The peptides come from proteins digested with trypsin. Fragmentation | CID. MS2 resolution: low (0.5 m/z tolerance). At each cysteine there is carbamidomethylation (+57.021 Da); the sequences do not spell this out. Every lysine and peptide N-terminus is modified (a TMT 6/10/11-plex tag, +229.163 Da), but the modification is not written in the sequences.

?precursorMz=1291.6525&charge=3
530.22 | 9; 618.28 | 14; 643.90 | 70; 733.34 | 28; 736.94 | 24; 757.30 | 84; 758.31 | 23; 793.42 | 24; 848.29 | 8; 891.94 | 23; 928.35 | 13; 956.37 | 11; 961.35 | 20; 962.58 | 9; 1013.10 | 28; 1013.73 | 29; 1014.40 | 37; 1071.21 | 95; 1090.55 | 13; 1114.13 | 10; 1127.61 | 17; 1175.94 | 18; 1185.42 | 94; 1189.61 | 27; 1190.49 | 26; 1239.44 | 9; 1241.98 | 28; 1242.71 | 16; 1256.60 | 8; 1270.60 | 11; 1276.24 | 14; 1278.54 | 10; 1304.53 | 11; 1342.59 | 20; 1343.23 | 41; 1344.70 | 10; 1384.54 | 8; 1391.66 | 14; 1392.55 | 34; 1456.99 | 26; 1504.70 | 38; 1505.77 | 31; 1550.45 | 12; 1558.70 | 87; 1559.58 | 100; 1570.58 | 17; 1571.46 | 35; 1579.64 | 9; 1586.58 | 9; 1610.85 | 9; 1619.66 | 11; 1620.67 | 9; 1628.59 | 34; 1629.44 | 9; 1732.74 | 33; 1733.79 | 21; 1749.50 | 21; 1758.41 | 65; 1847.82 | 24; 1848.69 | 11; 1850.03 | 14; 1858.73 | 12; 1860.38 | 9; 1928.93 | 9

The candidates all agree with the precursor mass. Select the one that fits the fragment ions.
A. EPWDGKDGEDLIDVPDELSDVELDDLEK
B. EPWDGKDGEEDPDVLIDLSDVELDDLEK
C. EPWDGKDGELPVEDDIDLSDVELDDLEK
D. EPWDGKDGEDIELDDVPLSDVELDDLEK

C, namely EPWDGKDGELPVEDDIDLSDVELDDLEK. Tally of matched b and y ions: 24 for A, 28 for B, 31 for C and 22 for D.

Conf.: 0.98
Fragment annotation: 618.28 -> y3; 643.90 -> b7++; 733.34 -> y4; 736.94 -> b9++; 757.30 -> b4; 758.31 -> b4 isotope; 793.42 -> b10++; 848.29 -> y5; 956.37 -> b13++; 961.35 -> y6; 1013.73 -> b14++; 1071.21 -> b15++; 1090.55 -> y7; 1127.61 -> b16++; 1185.42 -> b17++; 1189.61 -> y8; 1241.98 -> b18++; 1256.60 -> y20-H2O++; 1276.24 -> b19-H2O++; 1304.53 -> y9; 1342.59 -> b20++ or y22-H2O++; 1391.66 -> y10; 1392.55 -> b21++; 1456.99 -> b22++; 1504.70 -> y11; 1505.77 -> y11 isotope; 1558.70 -> y24++; 1570.58 -> b24++; 1619.66 -> y12; 1620.67 -> y12 isotope; 1628.59 -> b25++; 1732.74 -> y13; 1733.79 -> y13 isotope; 1749.50 -> b27++; 1847.82 -> y14; 1848.69 -> y14 isotope